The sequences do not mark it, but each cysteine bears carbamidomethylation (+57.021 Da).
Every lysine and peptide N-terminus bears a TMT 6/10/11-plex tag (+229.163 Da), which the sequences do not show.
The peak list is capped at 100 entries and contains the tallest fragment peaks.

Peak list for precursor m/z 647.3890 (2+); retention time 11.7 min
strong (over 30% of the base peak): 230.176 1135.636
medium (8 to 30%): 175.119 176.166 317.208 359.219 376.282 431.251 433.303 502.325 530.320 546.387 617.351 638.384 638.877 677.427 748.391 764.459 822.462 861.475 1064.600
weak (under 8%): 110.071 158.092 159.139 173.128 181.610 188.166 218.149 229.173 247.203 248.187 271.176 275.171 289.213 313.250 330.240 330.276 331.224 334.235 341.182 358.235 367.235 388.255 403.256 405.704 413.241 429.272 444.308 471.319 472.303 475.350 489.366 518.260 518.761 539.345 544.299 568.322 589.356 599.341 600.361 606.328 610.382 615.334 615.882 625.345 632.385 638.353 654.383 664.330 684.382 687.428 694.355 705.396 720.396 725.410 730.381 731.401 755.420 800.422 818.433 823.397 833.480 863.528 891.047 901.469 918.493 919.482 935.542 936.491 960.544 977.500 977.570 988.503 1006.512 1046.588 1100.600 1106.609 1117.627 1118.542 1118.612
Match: SNVSMLGK
Estimated probability: 99%
Formula: C50[13C]8H102N12[15N]2O16S
Error: +8.2 ppm
Explained intensity: 40%
Cleavages seen: 7 of 7
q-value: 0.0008
Protein match: Phosphoenolpyruvate carboxylase (ppc, Q8X743)
Position in protein: 10-17
Protein's organism: Escherichia coli
Measured neutral mass: 1292.763 Da
Peak assignments: a1 = 289.21, b1 = 317.21, y1 = 376.28, a2 = 403.26, b2-18 = 413.24, b2 = 431.25, y2 = 433.30, a3 = 502.33, b3 = 530.32, y3 = 546.39, a4 = 589.36, b4-18 = 599.34, b4 = 617.35, precursor-18^2 = 638.38, precursor-17^2 = 638.88, y4 = 677.43, a5 = 720.40, b5-18 = 730.38, b5 = 748.39, y5 = 764.46, a6 = 833.48, b6 = 861.48, y6 = 863.53, b7-17 = 901.47, b7 = 918.49, y7-17 = 960.54, y7 = 977.57

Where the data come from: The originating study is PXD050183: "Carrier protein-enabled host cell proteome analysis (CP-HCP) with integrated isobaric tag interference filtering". Sample from Escherichia coli. DH5-alpha E. coli grown in LB, lysed, trypsin-digested, TMT-labelled and multiplexed with varying carrier proteome and BSA; analysed on Orbitrap Fusion by data-dependent MS2 or SPS-MS3 with real-time search. Sample details: strain: DH5-alpha; material: cell lysate digest; medium: LB broth. Protein cleavage by trypsin. Instrument and fragmentation method: Orbitrap Fusion, HCD.